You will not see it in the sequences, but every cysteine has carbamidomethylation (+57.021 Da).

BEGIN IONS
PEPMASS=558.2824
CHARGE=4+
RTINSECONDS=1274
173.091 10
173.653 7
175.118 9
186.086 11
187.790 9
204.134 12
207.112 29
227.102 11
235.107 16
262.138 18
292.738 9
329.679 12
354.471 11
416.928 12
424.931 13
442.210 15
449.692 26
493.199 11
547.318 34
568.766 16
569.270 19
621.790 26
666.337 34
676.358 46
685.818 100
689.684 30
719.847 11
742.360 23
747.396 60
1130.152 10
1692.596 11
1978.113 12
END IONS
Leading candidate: YAIEHRDEVEQIAESQKGK [fairly high, 90%]
Mods: none; Chemical formula: C95H152N28O34; Monoisotopic mass: 2229.1026 Da; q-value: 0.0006; Precursor neutral mass: 2229.100 Da; Residues whose order the peaks leave open: I3-E10, S15-K17, G18-K19
Assigned peaks: 204.134 (y2), 207.112 (a2), 235.107 (b2), 329.679 (y6-H2O 2+), 547.318 (y5), 621.790 (b10 2+), 676.358 (y6), 685.818 (b11 2+), 689.684 (y18 3+), 742.360 (b12 2+), 747.396 (y7)

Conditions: The analysed material came from Mycolicibacterium smegmatis. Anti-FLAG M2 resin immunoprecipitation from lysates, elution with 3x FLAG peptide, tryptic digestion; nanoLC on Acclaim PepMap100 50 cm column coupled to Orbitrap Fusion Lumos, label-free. Experimental condition: material: cells; genotype: ApeB-FLAG; treatment: anhydrotetracycline induction; dose: 10 ng/mL anhydrotetracycline; time: stationary phase (24 h); medium: Middlebrook 7H9 with 0.2% glycerol and 0.05% Tween 80; extract: anti-FLAG immunoprecipitation eluate. The digest was prepared with trypsin. The mass spectrometer used was Orbitrap Fusion Lumos, with HCD as the fragmentation method.